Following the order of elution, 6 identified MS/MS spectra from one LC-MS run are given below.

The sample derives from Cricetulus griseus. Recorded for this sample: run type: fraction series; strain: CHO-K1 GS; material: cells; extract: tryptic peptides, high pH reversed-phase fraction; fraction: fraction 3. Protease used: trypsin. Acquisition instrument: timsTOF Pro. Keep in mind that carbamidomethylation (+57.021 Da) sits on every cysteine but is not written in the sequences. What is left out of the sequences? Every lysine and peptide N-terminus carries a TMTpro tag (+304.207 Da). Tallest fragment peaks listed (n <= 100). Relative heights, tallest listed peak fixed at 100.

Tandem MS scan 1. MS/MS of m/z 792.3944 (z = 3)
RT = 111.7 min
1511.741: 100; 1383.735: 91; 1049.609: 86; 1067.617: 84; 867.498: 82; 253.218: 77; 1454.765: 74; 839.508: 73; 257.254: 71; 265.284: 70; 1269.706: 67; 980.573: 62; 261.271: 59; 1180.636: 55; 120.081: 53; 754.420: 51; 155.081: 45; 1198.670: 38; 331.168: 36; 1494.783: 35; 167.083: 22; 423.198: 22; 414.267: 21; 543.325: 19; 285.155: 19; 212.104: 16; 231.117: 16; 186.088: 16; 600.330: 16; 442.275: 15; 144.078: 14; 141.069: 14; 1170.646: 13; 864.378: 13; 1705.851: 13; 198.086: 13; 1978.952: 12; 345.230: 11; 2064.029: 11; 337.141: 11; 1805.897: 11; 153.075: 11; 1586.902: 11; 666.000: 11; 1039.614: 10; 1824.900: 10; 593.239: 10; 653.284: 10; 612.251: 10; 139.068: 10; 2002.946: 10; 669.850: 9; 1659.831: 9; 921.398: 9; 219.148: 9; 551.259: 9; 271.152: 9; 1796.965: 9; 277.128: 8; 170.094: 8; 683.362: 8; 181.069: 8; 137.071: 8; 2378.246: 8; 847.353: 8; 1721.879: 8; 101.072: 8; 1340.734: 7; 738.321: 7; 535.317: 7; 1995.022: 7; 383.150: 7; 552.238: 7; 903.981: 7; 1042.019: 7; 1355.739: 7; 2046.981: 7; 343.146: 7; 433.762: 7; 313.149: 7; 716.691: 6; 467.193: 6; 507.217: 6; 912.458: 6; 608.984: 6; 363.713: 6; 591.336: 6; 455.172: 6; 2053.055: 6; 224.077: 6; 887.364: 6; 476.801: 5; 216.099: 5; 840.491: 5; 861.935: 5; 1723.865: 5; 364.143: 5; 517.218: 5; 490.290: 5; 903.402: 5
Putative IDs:
* HTGPGILSMANAGPNTNGSQF [99%]
Elemental formula: C95[13C]7H160N28[15N]2O33S | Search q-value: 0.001 | Precursor neutral mass: 2374.161 Da | Specificity: one end was not made by the enzyme
Peak labels: 1383.735 b11, 1049.609 b8-H2O, 1067.617 b8, 867.498 b6, 1454.765 b12, 839.508 a6, 1269.706 b10, 980.573 b7, 1180.636 b9-H2O, 120.081 imm F, 754.420 b5, 155.081 int. GP, 1198.670 b9, 1494.783 b13-NH3, 543.325 b2, 212.104 int. PN, 186.088 int. AN, 442.275 b1, 864.378 y8, 1705.851 b15-NH3, 198.086 int. NT-H2O, 2064.029 b19-H2O, 1805.897 b16-H2O, 1039.614 a8, 653.284 y6, 921.398 y9, 683.362 b11-H2O(2+), 847.353 y8-NH3, 101.072 imm Q, 1995.022 b18, 552.238 y5, 1355.739 a11, 313.149 int. PNT, 912.458 b16(2+), 216.099 int. NT, 861.935 b15(2+), 903.402 y9-H2O

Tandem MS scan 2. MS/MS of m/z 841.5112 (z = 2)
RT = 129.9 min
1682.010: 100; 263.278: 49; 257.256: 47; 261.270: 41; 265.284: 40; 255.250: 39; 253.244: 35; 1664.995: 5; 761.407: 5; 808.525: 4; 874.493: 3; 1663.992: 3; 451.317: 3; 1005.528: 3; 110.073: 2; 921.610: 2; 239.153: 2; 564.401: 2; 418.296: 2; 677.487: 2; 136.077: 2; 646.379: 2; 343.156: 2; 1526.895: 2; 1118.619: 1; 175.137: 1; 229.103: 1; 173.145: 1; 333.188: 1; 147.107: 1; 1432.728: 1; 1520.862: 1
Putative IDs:
* LNNDIMLIK [90%]
Elemental formula: C63[13C]14H134N14[15N]4O20S | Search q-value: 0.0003 | Protein: Serine protease 1 (PRSS1, P00760) | Precursor neutral mass: 1681.008 Da | Specificity: one end was not made by the enzyme
Peak labels: 1682.010 precursor, 761.407 b4, 808.525 y4, 874.493 b5, 451.317 y1, 1005.528 b6, 921.610 y5, 564.401 y2, 418.296 b1, 677.487 y3, 646.379 b3, 1118.619 b7

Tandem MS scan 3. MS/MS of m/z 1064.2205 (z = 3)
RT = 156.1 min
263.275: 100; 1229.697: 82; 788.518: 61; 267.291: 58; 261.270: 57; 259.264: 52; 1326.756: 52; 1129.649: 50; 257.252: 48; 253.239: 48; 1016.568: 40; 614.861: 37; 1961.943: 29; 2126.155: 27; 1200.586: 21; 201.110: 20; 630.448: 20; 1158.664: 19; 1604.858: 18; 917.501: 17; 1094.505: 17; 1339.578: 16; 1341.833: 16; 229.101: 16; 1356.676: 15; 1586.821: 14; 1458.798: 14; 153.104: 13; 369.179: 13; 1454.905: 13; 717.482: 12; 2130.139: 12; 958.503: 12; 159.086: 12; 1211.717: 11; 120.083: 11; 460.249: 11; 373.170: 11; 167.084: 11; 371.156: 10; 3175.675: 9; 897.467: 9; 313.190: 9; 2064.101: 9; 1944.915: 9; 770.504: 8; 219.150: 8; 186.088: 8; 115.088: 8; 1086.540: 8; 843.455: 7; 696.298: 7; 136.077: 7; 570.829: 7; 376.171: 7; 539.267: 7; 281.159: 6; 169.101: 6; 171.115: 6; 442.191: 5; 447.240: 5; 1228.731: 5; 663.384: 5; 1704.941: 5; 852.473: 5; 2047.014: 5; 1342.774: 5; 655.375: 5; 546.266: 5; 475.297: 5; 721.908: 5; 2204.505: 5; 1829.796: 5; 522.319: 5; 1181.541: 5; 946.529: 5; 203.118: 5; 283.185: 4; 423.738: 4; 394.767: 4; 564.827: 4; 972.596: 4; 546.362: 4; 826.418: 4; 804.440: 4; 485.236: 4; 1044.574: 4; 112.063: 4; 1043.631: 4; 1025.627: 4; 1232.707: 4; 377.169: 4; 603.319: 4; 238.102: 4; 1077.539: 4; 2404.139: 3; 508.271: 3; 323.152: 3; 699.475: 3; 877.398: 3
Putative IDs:
* VIISAPSADAPMFVMGVNQDKYDN [99%]
Elemental formula: C129[13C]14H226N30[15N]4O43S2 | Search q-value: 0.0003 | Precursor neutral mass: 3189.640 Da | Specificity: one end was not made by the enzyme
Peak labels: 1229.697 b10, 788.518 b5, 1326.756 b11, 1961.943 y14, 1200.586 y7, 630.448 b3, 1158.664 b9, 1604.858 b13, 1356.676 y9, 717.482 b4, 1211.717 b10-H2O, 120.083 imm F, 371.156 int. PSAD, 1944.915 y14-NH3, 770.504 b5-H2O, 1086.540 y6, 843.455 y4, 136.077 imm Y, 376.171 int. PMF, 442.191 int. PSADA, 972.596 b7, 826.418 y4-NH3, 1043.631 b8, 1025.627 b8-H2O, 699.475 b4-H2O

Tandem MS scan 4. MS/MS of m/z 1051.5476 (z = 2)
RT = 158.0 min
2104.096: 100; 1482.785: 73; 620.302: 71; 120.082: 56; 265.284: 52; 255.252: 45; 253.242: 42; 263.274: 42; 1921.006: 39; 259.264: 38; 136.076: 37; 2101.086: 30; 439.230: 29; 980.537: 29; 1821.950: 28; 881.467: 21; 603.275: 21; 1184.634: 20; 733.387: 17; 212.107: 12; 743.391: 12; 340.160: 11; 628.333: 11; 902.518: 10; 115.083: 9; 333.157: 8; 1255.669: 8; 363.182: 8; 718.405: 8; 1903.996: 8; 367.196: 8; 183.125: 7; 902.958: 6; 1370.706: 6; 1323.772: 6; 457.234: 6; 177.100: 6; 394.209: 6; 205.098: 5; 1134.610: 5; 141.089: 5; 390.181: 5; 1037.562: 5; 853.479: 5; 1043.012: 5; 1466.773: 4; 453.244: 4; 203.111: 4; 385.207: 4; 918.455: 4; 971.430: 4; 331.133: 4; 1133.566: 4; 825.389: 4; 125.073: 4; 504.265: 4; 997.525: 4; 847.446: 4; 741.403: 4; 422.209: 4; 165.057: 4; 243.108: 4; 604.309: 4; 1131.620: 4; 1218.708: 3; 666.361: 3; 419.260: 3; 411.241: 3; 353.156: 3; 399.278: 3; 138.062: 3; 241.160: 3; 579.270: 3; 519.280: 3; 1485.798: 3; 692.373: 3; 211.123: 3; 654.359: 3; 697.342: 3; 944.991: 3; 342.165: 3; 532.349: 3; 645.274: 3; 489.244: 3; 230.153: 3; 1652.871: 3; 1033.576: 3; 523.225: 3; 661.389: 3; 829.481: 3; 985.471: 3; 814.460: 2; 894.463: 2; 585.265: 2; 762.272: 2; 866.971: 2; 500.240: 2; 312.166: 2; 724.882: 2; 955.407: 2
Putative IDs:
* NLEGYVGFANLPNQVY [99%]
Elemental formula: C91[13C]7H145N21[15N]2O28 | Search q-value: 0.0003 | Precursor neutral mass: 2101.081 Da | Specificity: one end was not made by the enzyme
Peak labels: 1482.785 b11, 620.302 y5, 120.082 imm F, 1921.006 b15, 136.076 imm Y, 439.230 int. NLPN, 980.537 b6, 1821.950 b14, 881.467 b5, 603.275 y5-NH3, 1184.634 b8, 733.387 y6, 340.160 int. PNQ, 333.157 int. FAN, 1255.669 b9, 718.405 b4, 1903.996 b15-NH3, 1037.562 b7, 853.479 a5, 453.244 int. LPNQ, 918.455 y8, 847.446 y7, 419.260 b1, 532.349 b2, 661.389 b3

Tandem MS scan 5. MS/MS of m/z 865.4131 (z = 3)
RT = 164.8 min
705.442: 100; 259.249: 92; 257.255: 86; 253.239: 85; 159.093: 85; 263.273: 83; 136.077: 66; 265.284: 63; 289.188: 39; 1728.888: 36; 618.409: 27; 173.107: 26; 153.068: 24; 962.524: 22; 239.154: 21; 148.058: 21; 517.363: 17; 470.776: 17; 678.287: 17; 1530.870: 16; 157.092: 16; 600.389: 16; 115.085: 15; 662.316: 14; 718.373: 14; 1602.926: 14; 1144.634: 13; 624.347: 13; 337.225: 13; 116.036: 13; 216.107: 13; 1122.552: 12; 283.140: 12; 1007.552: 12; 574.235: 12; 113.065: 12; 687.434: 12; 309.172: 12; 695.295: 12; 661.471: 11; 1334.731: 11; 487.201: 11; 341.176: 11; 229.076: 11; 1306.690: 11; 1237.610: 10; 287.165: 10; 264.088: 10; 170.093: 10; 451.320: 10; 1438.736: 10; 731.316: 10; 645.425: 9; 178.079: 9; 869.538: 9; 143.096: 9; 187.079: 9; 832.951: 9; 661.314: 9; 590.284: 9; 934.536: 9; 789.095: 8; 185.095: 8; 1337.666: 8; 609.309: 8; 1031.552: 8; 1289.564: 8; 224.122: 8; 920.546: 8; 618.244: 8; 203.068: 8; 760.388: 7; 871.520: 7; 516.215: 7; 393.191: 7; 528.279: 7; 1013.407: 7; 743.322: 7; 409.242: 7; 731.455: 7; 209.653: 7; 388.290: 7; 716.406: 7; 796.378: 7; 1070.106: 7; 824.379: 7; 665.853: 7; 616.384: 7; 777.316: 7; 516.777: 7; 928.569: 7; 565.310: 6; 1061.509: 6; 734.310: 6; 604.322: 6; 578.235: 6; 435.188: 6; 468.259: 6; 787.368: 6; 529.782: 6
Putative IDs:
* LVTSPCCIVTSTYGWTANME [90%]
Elemental formula: C106[13C]7H177N25[15N]2O36S3 | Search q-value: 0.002 | Precursor neutral mass: 2593.217 Da | Specificity: one end was not made by the enzyme
Peak labels: 705.442 b4, 159.093 imm W, 136.077 imm Y, 618.409 b3, 962.524 b6, 148.058 y1, 517.363 b2, 1122.552 b7, 687.434 b4-H2O, 731.316 int. PCCIVT

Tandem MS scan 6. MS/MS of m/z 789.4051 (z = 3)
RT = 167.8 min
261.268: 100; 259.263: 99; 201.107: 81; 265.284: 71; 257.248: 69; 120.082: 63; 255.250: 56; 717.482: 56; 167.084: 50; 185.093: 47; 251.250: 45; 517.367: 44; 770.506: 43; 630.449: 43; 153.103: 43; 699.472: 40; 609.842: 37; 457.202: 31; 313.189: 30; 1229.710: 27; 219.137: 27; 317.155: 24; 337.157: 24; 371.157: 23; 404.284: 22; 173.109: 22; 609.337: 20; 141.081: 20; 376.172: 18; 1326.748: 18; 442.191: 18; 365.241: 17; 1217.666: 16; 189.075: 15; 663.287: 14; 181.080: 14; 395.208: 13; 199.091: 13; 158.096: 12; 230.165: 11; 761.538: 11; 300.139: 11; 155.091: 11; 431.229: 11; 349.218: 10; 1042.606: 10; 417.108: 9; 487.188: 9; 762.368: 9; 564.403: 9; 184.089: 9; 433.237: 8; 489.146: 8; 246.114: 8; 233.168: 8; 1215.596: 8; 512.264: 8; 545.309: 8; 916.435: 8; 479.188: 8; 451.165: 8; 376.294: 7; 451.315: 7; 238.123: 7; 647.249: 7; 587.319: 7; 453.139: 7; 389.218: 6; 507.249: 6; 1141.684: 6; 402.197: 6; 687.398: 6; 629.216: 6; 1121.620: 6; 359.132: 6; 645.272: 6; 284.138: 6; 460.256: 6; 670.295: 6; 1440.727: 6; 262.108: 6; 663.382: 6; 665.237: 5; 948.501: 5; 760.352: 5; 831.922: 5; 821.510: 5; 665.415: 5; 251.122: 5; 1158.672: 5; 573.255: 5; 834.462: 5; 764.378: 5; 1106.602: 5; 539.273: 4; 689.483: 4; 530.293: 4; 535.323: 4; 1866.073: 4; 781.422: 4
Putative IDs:
* VIISAPSADAPMFVMGVNQD [90%]
Elemental formula: C98[13C]7H169N23[15N]2O32S2 | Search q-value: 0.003 | Precursor neutral mass: 2365.193 Da | Specificity: one end was not made by the enzyme
Peak labels: 120.082 imm F, 717.482 b4, 517.367 b2, 770.506 b5-H2O, 630.449 b3, 699.472 b4-H2O, 457.202 y4-H2O, 1229.710 b10, 371.157 int. PSAD, 404.284 b1, 376.172 int. PMF, 1326.748 b11, 442.191 int. PSADA, 663.287 y6, 300.139 int. APM, 376.294 a1, 645.272 y6-H2O, 262.108 y2, 1158.672 b9